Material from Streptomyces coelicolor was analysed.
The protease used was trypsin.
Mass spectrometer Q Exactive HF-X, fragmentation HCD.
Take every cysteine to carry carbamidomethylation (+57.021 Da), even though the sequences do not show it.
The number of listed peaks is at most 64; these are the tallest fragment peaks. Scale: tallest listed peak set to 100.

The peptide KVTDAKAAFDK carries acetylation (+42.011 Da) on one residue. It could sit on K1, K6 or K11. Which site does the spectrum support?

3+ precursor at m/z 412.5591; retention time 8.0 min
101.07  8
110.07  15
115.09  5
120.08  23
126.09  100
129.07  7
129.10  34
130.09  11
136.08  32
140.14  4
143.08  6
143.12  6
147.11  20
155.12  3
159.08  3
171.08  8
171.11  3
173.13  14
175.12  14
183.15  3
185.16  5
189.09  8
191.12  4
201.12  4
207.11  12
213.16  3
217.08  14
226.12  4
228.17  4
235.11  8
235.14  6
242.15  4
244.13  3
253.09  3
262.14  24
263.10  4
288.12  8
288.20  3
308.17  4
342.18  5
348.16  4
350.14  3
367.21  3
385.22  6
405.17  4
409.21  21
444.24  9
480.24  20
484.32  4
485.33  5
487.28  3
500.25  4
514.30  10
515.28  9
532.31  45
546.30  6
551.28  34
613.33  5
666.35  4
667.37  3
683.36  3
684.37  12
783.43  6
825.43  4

Judged by b2 at 228.17, b4 at 444.24 and b5 at 515.28, the fit is to K6 and not to K1. Take y2 at 262.14, y3 at 409.21 and y5 at 551.28: this evidence fits K6 and not K11. Result: site K6, KVTDAK(ac)AAFDK.

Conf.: almost certain
Peaks accounted for: 147.11 -> y1, 262.14 -> y2, 409.21 -> y3, 480.24 -> y4, 551.28 -> y5, 228.17 -> b2, 444.24 -> b4, 515.28 -> b5, 129.10 -> y1-H2O, 130.09 -> y1-NH3, 244.13 -> y2-H2O, 667.37 -> b6-H2O, 487.28 -> a5, 288.12 -> int. TDA, 405.17 -> int. AAFD, 120.08 -> immonium F, 126.09 -> immonium K(ac)-NH3, 143.12 -> immonium K(ac)